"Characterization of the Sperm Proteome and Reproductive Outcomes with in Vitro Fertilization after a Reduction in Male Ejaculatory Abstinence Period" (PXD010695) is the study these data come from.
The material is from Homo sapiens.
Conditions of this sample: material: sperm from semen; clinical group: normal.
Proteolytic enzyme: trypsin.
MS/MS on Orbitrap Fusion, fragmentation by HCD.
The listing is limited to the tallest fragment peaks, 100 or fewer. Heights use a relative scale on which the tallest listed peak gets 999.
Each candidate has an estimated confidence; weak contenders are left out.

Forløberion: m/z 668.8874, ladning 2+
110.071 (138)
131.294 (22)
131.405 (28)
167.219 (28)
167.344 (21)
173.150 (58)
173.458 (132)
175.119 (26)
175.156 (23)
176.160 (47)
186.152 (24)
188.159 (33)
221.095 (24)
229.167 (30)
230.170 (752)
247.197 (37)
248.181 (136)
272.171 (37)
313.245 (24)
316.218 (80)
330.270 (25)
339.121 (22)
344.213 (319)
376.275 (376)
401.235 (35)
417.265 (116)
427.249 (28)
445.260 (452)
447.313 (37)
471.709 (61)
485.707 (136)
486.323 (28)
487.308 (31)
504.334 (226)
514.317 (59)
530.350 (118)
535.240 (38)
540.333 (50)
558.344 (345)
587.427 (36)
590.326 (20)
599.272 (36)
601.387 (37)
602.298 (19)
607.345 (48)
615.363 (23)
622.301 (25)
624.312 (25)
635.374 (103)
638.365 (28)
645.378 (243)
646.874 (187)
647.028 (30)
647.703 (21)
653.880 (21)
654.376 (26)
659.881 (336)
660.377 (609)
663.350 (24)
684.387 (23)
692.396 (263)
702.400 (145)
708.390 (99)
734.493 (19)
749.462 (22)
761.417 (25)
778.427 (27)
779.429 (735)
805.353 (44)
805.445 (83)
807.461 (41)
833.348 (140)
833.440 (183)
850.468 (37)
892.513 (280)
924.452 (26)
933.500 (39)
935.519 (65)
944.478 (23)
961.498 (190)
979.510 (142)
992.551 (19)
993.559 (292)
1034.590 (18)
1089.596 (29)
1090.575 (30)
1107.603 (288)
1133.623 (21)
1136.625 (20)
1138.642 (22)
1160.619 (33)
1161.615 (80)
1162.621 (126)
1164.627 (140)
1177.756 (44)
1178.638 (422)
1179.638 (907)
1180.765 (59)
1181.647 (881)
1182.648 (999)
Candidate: [TMT6plex]-NTISGMQK[TMT6plex]
Conf.: secure
Matched intensity: 49%
Backbone bonds with an ion: 7 of 7
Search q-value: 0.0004
From protein: RIB43A-like with coiled-coils protein 2 (RIBC2, Q9H4K1)
Protein positions: 138-145
Neutral mass: 1335.760 Da
Labelled peaks: 376.28 [y1], 504.33 [y2], 635.37 [y3], 692.40 [y4], 779.43 [y5], 892.51 [y6], 993.56 [y7], 344.21 [b1], 445.26 [b2], 558.34 [b3], 645.38 [b4], 702.40 [b5], 833.44 [b6], 961.50 [b7], 486.32 [y2-H2O], 487.31 [y2-NH3], 761.42 [y5-H2O], 427.25 [b2-H2O], 540.33 [b3-H2O], 684.39 [b5-H2O], 944.48 [b7-NH3], 316.22 [a1], 417.27 [a2], 530.35 [a3], 805.45 [a6], 933.50 [a7], 659.88 [prec-H2O²⁺], 660.38 [prec-NH3²⁺], 230.17 [intact tag]